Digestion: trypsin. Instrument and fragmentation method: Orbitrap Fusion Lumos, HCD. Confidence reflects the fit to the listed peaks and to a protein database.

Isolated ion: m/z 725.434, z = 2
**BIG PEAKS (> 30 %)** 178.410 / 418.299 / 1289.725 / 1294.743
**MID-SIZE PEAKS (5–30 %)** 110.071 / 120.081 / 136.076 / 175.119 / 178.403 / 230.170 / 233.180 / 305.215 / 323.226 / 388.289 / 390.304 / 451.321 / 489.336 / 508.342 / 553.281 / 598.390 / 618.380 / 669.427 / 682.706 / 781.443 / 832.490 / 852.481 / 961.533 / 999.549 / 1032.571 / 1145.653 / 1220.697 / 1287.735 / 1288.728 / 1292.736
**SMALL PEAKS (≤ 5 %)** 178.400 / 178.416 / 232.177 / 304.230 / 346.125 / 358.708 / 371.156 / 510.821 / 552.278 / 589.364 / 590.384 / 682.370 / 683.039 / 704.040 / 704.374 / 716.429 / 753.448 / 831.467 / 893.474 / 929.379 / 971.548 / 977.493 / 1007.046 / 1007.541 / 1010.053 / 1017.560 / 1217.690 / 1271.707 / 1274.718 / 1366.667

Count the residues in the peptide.
Number of residues: 7.

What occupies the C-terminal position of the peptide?
K, lysine.

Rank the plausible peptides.
* [TMTpro]-IAEYAFK[TMTpro], probability 99%

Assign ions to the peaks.
| m/z | ion |
|---|---|
| 418.30 | b1 |
| 451.32 | y1 |
| 852.48 | b5 |
| 598.39 | y2 |
| 618.38 | b3 |
| 1032.57 | y6 |
| 781.44 | b4 |
| 305.22 | intact tag |
| 390.30 | a1 |
| 669.43 | y3 |
| 832.49 | y4 |
| 999.55 | b6 |
| 489.34 | b2 |
| 961.53 | y5 |
| 136.08 | imm(Y) |
| 120.08 | imm(F) |
| 590.38 | a3 |
| 971.55 | a6 |
| 753.45 | a4 |
| 716.43 | precursor-H2O²⁺ |

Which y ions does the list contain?
y1, y2, y3, y4, y5 and y6.

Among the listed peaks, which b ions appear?
b1, b2, b3, b4, b5 and b6.

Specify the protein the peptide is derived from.
Isocitrate dehydrogenase [NAD] subunit gamma, mitochondrial (IDH3G, P51553), residues 200 to 206.